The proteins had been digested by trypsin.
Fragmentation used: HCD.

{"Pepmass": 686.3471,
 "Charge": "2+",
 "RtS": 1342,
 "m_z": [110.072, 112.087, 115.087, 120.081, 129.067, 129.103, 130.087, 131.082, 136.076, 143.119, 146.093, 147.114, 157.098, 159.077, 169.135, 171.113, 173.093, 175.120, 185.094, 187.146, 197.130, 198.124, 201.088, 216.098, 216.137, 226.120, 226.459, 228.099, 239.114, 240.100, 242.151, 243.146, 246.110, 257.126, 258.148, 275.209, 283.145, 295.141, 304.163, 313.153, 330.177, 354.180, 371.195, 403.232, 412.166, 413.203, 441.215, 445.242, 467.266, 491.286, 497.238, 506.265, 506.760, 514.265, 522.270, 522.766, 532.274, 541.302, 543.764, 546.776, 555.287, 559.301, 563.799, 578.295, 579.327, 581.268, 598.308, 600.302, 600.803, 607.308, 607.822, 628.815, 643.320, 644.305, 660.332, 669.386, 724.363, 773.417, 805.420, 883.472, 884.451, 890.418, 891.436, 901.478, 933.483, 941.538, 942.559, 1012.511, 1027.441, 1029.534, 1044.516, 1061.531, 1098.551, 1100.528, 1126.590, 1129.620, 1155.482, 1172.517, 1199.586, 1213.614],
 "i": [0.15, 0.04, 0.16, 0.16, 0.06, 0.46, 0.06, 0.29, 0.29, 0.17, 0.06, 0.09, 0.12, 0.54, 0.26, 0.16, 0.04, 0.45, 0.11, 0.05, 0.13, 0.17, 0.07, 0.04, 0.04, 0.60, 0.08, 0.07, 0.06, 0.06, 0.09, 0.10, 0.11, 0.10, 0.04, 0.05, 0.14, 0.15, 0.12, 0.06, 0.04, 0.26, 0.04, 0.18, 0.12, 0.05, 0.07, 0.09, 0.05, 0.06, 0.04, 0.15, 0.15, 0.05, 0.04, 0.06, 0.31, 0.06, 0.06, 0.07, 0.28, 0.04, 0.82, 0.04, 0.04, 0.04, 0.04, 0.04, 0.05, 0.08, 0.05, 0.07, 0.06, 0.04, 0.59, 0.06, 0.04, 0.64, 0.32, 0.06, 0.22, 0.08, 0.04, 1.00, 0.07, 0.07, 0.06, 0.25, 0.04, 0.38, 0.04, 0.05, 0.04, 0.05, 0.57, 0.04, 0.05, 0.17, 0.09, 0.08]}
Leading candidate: SASPQQLQEVER
ID confidence: near certain, 99%
Molecular formula: C56H94N18O22
Calculated mass: 1370.6790 Da
Precursor error: +0.5 ppm
Bond coverage: 10 of 11
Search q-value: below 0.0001
Observed mass: 1370.680 Da
Labelled peaks: Imm-R-NH3 112.09, a2 131.08, int(SP-CO) 157.10, b2 159.08, y1 175.12, int(SP) 185.09, int(PQ-CO) 198.12, int(PQ) 226.12, b3-H2O 228.10, int(QL) 242.15, b3 246.11, int(QQ) 257.13, int(SPQ-H2O) 295.14, y2 304.16, int(SPQ) 313.15, int(PQQ) 354.18, int(LQE) 371.20, y3 403.23, int(SPQQ) 441.22, int(PQQL) 467.27, y8-H2O(2+) 506.27, y8-NH3(2+) 506.76, y4-H2O 514.27, y4 532.27, y9-NH3(2+) 555.29, y9(2+) 563.80, b6-H2O 581.27, y10-H2O(2+) 598.31, y5 660.33, int(PQQLQE) 724.36, y6 773.42, y7-H2O 883.47, y7-NH3 884.45, y7 901.48, y8-NH3 1012.51, y8 1029.53, y9 1126.59, y10 1213.61